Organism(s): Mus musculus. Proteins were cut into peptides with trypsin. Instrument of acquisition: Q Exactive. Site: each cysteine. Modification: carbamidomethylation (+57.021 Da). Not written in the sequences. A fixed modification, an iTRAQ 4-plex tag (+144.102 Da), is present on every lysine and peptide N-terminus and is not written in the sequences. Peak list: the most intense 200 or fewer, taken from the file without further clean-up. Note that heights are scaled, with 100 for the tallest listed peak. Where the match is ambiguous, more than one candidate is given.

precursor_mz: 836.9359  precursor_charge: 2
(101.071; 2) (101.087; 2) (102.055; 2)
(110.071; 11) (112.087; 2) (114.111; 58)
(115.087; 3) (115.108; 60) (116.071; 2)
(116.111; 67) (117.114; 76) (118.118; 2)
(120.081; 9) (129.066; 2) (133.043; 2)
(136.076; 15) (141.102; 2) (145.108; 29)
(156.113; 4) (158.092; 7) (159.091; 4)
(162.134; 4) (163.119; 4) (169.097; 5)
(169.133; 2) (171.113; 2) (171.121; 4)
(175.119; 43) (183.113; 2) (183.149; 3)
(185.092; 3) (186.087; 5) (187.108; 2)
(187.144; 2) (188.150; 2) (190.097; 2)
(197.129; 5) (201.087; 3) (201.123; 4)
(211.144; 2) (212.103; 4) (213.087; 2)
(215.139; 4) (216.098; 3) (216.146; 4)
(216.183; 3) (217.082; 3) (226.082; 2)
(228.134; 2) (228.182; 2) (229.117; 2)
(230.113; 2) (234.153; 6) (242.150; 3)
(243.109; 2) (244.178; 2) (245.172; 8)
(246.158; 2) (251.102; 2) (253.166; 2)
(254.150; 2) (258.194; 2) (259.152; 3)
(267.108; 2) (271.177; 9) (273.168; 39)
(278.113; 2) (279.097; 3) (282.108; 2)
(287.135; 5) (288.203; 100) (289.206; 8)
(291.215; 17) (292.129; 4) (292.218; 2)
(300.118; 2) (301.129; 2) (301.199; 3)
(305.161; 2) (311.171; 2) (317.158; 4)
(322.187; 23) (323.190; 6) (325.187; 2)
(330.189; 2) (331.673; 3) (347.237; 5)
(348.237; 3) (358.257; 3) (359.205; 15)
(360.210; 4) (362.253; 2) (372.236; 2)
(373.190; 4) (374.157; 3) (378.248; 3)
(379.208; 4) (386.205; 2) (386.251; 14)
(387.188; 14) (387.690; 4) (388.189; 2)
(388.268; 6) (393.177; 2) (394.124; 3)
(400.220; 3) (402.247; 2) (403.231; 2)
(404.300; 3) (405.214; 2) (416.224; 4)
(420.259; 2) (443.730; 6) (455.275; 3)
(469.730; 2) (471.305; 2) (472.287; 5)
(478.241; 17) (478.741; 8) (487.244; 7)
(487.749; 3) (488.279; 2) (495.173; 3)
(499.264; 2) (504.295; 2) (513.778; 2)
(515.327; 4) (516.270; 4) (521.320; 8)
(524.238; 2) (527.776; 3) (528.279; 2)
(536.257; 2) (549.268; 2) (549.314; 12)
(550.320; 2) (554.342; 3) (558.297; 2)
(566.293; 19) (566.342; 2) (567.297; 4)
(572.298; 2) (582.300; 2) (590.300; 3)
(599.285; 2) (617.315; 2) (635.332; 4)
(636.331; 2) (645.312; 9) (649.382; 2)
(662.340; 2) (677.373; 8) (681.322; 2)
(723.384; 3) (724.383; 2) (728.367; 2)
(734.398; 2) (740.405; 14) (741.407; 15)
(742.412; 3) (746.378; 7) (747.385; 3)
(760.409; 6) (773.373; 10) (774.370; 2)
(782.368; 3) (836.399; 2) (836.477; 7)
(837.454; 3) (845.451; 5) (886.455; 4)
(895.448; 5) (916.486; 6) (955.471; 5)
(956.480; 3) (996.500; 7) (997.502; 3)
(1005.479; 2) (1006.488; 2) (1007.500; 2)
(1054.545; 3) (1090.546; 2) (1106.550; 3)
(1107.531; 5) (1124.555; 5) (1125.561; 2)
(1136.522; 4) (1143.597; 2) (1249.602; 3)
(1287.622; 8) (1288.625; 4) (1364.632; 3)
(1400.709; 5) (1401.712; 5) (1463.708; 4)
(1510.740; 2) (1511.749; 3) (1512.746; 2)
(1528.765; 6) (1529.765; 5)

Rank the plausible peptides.
QLYQTLTDYDIR
Reliability: very strong, 99%

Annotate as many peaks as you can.
101.07	immonium Q
112.09	immonium R-NH3
114.11	tag reporter
115.11	tag reporter
116.11	tag reporter
117.11	tag reporter
118.12	tag reporter isotope
136.08	immonium Y
145.11	intact tag
158.09	y1-NH3
175.12	y1
187.14	internal TL-CO
197.13	internal TL-H2O
201.12	internal DI-CO
212.10	internal QT-H2O
215.14	internal TL
217.08	internal TD
229.12	internal DI
230.11	internal QT
245.17	a1
251.10	internal DY-CO
271.18	y2-NH3
273.17	b1
279.10	internal DY
288.20	y2
289.21	y2 isotope
292.13	internal YQ
358.26	a2
386.21	y3-NH3
386.25	b2
393.18	internal YQT
394.12	internal DYD
403.23	y3
405.21	internal LYQ
495.17	internal TDYD
521.32	a3
549.27	y4-NH3
549.31	b3
550.32	b3 isotope
566.29	y4
567.30	y4 isotope
649.38	a4
677.37	b4
681.32	y5
760.41	b5-H2O
782.37	y6
895.45	y7
996.50	y8
997.50	y8 isotope
1090.55	b8-NH3
1106.55	y9-H2O
1107.53	y9-NH3
1124.56	y9
1125.56	y9 isotope
1287.62	y10
1288.63	y10 isotope
1400.71	y11
1401.71	y11 isotope